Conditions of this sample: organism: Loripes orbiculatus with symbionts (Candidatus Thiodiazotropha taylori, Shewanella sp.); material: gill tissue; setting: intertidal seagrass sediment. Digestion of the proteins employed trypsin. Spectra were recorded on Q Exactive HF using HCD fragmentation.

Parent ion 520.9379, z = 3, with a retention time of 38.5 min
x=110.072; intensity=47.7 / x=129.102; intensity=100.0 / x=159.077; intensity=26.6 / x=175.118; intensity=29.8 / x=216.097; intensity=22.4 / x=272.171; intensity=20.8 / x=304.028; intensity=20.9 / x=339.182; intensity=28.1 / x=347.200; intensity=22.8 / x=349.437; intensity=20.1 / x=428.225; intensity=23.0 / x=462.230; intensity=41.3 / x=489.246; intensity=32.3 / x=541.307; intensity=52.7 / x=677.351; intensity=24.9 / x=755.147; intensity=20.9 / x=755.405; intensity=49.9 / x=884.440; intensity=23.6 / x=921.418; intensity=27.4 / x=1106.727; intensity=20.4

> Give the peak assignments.
175.118: y1, 347.200: y3, 462.230: y4, 677.351: y6, 339.182: y6++, 921.418: y8, 428.225: b4, 541.307: b5, 755.405: b7, 884.440: b8

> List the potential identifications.
- RAAEIVDESKDTAR (99%)